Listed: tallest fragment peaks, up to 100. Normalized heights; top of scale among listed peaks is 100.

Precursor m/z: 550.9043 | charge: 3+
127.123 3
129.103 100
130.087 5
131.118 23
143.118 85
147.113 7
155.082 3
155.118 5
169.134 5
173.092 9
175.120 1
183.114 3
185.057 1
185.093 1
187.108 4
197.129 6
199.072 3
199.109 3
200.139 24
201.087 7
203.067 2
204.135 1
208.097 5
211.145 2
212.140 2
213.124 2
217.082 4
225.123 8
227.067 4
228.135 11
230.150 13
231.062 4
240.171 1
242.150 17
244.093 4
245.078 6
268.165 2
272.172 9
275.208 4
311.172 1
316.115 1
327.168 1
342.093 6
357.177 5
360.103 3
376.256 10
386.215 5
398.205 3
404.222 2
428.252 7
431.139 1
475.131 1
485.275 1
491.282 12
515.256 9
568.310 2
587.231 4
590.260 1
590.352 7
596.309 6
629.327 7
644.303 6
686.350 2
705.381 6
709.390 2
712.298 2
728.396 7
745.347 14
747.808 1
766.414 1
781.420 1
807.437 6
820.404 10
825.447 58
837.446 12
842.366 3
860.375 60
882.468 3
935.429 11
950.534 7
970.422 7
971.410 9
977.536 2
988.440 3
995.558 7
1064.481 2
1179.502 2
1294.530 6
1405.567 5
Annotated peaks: 147.113 (y1+ +K) | 275.208 (y2+ +K) | 376.256 (y3+ +T) | 491.282 (y4+ +D) | 590.352 (y5+ +V) | 705.381 (y6+ +D) | 820.404 (y7+ +D) | 935.429 (y8+ +D) | 1064.481 (y9+ +E) | 1179.502 (y10+ +D) | 590.260 (y10++) | 1294.530 (y11+ +D) | 747.808 (y13++ +AE) | 228.135 (b2+ +[Carbamidomethyl]-VA) | 357.177 (b3+ +E) | 587.231 (b5+ +DD) | 130.087 (y1-NH3+) | 1405.567 (y12-H2O+) | 129.103 (a1+) | 200.139 (a2+) | 316.115 (internal AED) | 342.093 (internal EDD-H2O) | 360.103 (internal EDD) | 431.139 (internal AEDD) | 475.131 (internal DDED)
ID: [Carbamidomethyl]-VAEDDEDDDVDTKK (highly likely)
Formula: C65H103N17O33
Backbone bonds with an ion: 13 of 13
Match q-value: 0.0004
Observed mass: 1649.691 Da

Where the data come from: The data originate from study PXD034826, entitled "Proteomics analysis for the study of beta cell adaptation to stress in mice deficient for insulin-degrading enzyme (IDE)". The sample material stems from Mus musculus. The sample: strain: NOD; material: pancreatic islets. The protease used was trypsin. MS instrument: timsTOF. Processing: isotope clusters collapsed and converted to charge 1; other peaks left as measured.